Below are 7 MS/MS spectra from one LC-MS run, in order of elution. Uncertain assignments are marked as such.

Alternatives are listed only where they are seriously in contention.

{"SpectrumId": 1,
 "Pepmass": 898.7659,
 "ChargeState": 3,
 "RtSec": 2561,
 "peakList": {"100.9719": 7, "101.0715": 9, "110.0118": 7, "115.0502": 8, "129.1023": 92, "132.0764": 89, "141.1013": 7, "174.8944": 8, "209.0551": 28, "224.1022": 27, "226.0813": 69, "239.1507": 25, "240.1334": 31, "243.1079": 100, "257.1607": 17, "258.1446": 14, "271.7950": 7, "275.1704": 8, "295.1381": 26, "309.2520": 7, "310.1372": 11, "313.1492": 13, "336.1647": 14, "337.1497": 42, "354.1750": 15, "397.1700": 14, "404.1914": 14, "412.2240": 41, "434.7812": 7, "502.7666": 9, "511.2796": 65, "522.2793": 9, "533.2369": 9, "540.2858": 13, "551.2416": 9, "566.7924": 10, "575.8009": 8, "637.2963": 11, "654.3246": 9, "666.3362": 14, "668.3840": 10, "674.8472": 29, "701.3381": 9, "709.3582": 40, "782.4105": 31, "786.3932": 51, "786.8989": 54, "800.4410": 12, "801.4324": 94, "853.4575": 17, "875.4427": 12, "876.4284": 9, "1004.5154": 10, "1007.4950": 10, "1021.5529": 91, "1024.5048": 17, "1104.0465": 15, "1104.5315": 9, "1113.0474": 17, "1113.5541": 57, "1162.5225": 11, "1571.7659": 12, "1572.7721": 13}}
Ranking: {"NQKPSQVNGAPGS(ph)PTEPAGQKQHQK at M+1": 0.98}
Peak annotations: 243.11 (b2), 129.10 (y1-H2O), 1021.55 (y9), 226.08 (b2-NH3), 511.28 (y9²⁺), 1113.55 (y22-H3PO4²⁺ isotope), 786.90 (y15-H3PO4²⁺ isotope), 786.39 (y15-H3PO4²⁺), 412.22 (y3), 709.36 (y13-H3PO4²⁺), 782.41 (b7), 674.85 (y12²⁺), 295.14 (int PSQ-H2O), 1024.50 (b10), 853.46 (y7), 1113.05 (y22-H3PO4²⁺), 257.16 (y2-H2O), 354.18 (b3-NH3), 258.14 (y2-NH3), 666.34 (y12-NH3²⁺), 313.15 (int PSQ), 540.29 (y4), 1572.77 (y15-H3PO4 isotope), 1571.77 (y15-H3PO4), 1007.50 (b10-NH3), 566.79 (y10-H2O²⁺), 1004.52 (y9-NH3), 668.38 (y5), 522.28 (y4-H2O), 1104.53 (b11-NH3), 101.07 (immonium Q), 502.77 (y9-NH3²⁺), 275.17 (y2), 575.80 (y10²⁺)

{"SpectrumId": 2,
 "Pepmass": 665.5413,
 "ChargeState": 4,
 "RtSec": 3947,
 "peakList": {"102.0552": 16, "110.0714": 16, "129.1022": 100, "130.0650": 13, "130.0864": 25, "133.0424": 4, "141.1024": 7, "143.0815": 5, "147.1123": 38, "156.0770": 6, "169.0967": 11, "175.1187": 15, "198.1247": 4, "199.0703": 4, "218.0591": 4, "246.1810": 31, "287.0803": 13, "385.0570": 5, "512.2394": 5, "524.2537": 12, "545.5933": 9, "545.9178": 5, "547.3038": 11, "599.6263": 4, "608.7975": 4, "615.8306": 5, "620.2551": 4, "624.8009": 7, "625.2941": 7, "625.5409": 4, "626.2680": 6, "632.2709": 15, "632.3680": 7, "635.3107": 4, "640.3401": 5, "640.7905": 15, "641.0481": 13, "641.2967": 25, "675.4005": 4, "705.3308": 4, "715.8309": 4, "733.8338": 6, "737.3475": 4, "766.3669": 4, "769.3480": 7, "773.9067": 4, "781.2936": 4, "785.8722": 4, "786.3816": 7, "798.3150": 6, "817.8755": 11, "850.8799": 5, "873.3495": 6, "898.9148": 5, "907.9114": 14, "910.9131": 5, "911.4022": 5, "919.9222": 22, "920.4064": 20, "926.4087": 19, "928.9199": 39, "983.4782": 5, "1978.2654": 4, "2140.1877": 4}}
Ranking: {"C(cam)GS(ph)PREEKPAGEEAEM(ox)EKATEVK at M+1": 0.99}
Peak annotations: 129.10 (y1-H2O), 147.11 (y1), 246.18 (y2), 130.09 (y1-NH3), 926.41 (b8-H3PO4), 102.06 (immonium E), 640.79 (prec-H3PO4⁴⁺), 287.08 (b3-H3PO4), 817.88 (y15²⁺), 547.30 (y5), 545.59 (y15³⁺), 769.35 (y14²⁺), 733.83 (y13²⁺), 798.32 (b7-H3PO4), 512.24 (b9-H3PO4²⁺), 640.34 (int PREEK), 385.06 (b3), 705.33 (y12²⁺), 675.40 (y6), 133.04 (a1), 218.06 (b2), 781.29 (b14-NH3²⁺)

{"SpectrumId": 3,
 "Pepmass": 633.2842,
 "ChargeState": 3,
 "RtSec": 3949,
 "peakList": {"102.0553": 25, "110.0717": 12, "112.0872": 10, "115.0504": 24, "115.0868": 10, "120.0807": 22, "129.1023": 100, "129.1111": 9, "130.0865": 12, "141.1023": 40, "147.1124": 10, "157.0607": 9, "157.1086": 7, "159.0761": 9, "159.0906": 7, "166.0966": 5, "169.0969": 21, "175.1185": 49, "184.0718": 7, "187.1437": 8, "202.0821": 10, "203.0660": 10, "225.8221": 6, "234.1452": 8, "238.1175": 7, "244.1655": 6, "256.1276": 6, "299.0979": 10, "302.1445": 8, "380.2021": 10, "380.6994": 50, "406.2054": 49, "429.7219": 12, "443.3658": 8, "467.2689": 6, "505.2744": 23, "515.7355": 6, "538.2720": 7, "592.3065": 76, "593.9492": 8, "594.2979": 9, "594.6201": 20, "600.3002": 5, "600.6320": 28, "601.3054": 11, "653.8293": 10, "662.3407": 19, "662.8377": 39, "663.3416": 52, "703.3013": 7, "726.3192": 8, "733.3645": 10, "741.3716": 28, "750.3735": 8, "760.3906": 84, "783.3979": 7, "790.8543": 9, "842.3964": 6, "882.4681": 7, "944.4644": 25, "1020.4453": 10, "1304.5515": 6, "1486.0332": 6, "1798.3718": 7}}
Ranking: {"GGSDGTPRGS(ph)PSPASVSSGR at M+2": 0.95}
Peak annotations: 760.39 (y8), 592.31 (y6), 663.34 (y7), 380.70 (y8²⁺), 175.12 (y1), 406.21 (y4), 141.10 (int PA-CO), 662.84 (y14-H3PO4²⁺ isotope), 741.37 (y16-H3PO4²⁺), 944.46 (y10), 115.05 (b2), 505.27 (y5), 169.10 (int PA), 662.34 (y14-H3PO4²⁺), 112.09 (immonium R-NH3), 203.07 (int SD), 299.10 (b4-H2O), 202.08 (b3), 159.08 (int GT), 302.14 (y3-NH3), 238.12 (int GTP-H2O), 157.11 (y1-H2O), 184.07 (b3-H2O), 256.13 (int GTP), 842.40 (y18-H3PO4²⁺), 1304.55 (b14)

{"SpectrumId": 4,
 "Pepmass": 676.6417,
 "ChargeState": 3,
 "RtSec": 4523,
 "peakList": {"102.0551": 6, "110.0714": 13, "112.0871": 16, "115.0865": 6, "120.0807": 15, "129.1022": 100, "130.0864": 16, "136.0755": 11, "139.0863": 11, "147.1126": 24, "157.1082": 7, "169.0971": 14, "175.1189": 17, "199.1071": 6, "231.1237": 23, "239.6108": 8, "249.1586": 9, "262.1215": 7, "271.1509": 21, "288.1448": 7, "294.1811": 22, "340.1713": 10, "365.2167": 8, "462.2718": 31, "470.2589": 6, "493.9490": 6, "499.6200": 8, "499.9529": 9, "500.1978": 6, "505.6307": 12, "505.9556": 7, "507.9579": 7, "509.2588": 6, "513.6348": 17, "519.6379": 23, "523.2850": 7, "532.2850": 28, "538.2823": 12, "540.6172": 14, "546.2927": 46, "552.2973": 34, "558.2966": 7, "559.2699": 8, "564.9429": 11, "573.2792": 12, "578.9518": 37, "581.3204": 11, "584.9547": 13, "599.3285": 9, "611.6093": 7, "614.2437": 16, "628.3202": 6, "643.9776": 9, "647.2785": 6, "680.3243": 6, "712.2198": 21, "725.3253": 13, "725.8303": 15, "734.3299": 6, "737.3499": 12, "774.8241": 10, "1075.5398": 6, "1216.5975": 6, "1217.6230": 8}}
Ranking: {"RNS(ph)C(cam)NVGGGGGGFKHPAFK at M+1": 0.99}
Peak annotations: 129.10 (y1-H2O), 462.27 (y4), 147.11 (y1), 294.18 (y2), 271.15 (b2), 712.22 (b5), 130.09 (y1-NH3), 614.24 (b5-H3PO4), 112.09 (immonium R-NH3), 120.08 (immonium F), 110.07 (immonium H), 340.17 (b3-H3PO4), 599.33 (y5), 365.22 (y3), 523.29 (y10²⁺), 734.33 (b15-H3PO4²⁺), 500.20 (b4-H3PO4)

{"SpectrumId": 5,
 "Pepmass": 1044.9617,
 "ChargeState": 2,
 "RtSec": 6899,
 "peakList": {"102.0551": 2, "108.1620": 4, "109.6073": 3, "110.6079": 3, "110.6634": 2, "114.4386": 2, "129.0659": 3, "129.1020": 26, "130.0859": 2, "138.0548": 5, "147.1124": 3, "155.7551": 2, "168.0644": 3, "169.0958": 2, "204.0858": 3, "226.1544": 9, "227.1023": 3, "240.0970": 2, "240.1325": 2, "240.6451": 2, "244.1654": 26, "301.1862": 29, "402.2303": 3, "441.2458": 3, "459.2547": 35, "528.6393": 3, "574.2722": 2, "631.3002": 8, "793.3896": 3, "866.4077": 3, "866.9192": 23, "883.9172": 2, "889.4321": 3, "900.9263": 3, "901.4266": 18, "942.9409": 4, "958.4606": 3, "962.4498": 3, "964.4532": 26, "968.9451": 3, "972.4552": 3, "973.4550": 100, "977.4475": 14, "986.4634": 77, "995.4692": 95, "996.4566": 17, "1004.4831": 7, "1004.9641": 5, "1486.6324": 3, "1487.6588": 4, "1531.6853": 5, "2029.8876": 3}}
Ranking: {"STS(ph)FRQGPEESGLGDGTGPK at M+2": 0.70, "STSFRQGPEES(ph)GLGDGTGPK at M+2": 0.15, "S(ph)TSFRQGPEESGLGDGTGPK at M+2": 0.10}
Localization is not certain.
Peak annotations under the best match: 973.46 (b9-H3PO4 isotope), 459.25 (y5), 301.19 (y3), 129.10 (y1-H2O), 244.17 (y2), 901.43 (y18-H3PO4²⁺ isotope), 226.15 (y2-H2O), 631.30 (y7), 147.11 (y1), 972.46 (b9-H3PO4), 900.93 (y18-H3PO4²⁺), 441.25 (y5-H2O), 866.41 (y17²⁺), 402.23 (y4), 574.27 (y6), 130.09 (y1-NH3), 102.06 (immonium E)

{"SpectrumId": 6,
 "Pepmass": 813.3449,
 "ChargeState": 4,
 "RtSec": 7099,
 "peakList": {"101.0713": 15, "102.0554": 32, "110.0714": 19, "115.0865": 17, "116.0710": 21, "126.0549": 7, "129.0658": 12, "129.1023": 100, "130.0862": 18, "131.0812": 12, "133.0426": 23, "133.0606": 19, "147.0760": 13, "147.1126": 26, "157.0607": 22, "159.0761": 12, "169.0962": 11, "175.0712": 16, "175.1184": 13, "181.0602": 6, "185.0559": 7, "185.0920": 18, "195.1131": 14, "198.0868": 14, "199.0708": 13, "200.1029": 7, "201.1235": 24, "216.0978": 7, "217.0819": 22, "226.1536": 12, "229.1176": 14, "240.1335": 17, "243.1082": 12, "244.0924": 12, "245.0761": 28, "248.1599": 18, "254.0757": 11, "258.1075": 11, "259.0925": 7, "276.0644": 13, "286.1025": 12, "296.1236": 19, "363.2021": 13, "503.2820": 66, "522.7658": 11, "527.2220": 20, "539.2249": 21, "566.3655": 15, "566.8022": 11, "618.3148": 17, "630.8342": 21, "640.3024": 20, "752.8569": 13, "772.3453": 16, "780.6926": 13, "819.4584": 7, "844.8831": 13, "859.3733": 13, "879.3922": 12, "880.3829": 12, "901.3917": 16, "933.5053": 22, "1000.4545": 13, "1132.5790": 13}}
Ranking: {"GTGSGGQLQDLDC(cam)SSS(ph)DDEGAAQNSTKPSATK at M+1": 0.35, "GTGSGGQLQDLDC(cam)S(ph)SSDDEGAAQNSTKPSATK at M+1": 0.20, "GTGSGGQLQDLDC(cam)SS(ph)SDDEGAAQNSTKPSATK at M+1": 0.20, "GTGS(ph)GGQLQDLDC(cam)SSSDDEGAAQNSTKPSATK at M+1": 0.15}
Localization is not certain.
Peak annotations under the best match: 129.10 (y1-H2O), 503.28 (y5), 102.06 (immonium E), 147.11 (y1), 133.04 (immonium C(cam)), 933.51 (y9), 116.07 (y2-NH3²⁺), 630.83 (y13²⁺), 527.22 (b7-H2O), 640.30 (b8-H2O), 130.09 (y1-NH3), 248.16 (y2), 901.39 (b10), 101.07 (immonium Q), 198.09 (b3-H2O), 844.88 (y17-H3PO4²⁺), 1132.58 (y11), 752.86 (y15²⁺), 159.08 (b2), 243.11 (int GGQ), 131.08 (a2), 566.80 (y11²⁺), 522.77 (y10-NH3²⁺), 258.11 (int EGA), 200.10 (int GAA), 216.10 (b3), 819.46 (y8)

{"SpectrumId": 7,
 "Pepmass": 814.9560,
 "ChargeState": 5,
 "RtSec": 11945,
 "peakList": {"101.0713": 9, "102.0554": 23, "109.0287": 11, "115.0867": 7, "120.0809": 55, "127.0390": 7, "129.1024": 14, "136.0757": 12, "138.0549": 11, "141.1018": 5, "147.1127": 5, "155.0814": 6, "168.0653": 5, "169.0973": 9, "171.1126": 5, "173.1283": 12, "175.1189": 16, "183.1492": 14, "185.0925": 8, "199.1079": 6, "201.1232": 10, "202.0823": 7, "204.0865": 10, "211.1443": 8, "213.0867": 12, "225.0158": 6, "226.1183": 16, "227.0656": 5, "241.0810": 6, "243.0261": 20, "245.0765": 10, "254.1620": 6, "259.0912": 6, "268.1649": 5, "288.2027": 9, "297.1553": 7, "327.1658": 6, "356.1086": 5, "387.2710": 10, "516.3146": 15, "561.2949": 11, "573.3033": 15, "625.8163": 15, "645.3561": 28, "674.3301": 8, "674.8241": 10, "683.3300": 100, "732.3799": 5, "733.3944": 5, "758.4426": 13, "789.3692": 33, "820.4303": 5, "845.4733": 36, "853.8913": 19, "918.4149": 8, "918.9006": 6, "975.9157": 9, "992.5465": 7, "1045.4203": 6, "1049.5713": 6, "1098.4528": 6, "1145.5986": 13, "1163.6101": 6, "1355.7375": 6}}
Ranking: {"RPWRPEEAVEDPDEEDEDNTS(ph)EAENGFSLEEVLR at M+2": 0.60, "RPWRPEEAVEDPDEEDEDNT(ph)SEAENGFSLEEVLR at M+2": 0.35}
Localization is not certain.
Peak annotations under the best match: 683.33 (b11²⁺), 120.08 (immonium F), 845.47 (y7), 789.37 (b13²⁺), 645.36 (y5), 102.06 (immonium E), 853.89 (b14²⁺), 175.12 (y1), 516.31 (y4), 573.30 (y10-H2O²⁺), 625.82 (b10²⁺), 758.44 (y6), 1145.60 (y10-H2O), 213.09 (int DP), 173.13 (int SL-CO), 561.29 (b9²⁺), 674.82 (b11-NH3²⁺), 387.27 (y3), 245.08 (int ED), 201.12 (int SL), 975.92 (b16²⁺), 288.20 (y2), 674.33 (b11-H2O²⁺), 185.09 (int DP-CO), 918.41 (b15²⁺), 992.55 (y8), 241.08 (int EE-H2O), 254.16 (b2), 259.09 (int EE), 1049.57 (y9), 1163.61 (y10), 227.07 (int ED-H2O), 171.11 (int AV)

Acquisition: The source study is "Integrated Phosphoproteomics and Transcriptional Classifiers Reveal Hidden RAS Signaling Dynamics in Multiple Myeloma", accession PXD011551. Source species: Homo sapiens. The proteins had been digested by trypsin. Precursors were fragmented using HCD; instrument: Q Exactive Plus.